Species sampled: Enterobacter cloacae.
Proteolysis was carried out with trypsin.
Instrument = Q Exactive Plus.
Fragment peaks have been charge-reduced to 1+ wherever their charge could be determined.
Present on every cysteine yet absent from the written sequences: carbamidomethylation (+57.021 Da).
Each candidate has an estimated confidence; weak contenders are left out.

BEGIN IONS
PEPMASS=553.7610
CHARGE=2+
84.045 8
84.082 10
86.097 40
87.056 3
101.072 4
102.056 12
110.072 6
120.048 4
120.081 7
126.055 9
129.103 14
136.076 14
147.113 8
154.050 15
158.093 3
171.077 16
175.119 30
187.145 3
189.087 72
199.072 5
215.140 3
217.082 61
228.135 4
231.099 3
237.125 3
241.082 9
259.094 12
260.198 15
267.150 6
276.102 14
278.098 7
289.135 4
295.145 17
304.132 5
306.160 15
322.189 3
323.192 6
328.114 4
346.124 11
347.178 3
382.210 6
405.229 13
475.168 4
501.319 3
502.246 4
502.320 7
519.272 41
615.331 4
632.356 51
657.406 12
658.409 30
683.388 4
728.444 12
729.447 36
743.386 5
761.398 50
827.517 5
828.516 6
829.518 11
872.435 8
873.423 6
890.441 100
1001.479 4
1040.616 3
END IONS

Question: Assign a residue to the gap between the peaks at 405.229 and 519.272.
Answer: The observed gap, 114.043, agrees with the residue mass of asparagine (N), 114.043.

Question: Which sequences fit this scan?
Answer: SEEELNVMR [secure, 99%]

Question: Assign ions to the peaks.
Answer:
84.045	immonium E-H2O
86.097	immonium L/I
87.056	immonium N
102.056	immonium E
158.093	y1-NH3
175.119	y1
189.087	a2
199.072	b2-H2O
217.082	b2
228.135	internal LN
231.099	internal EE-CO
241.082	internal EE-H2O
259.094	internal EE
289.135	y2-NH3
306.160	y2
328.114	b3-H2O
346.124	b3
405.229	y3
475.168	b4
502.246	y4-NH3
519.272	y4
615.331	y5-NH3
632.356	y5
743.386	y6-H2O
761.398	y6
872.435	y7-H2O
873.423	y7-NH3
890.441	y7
1001.479	y8-H2O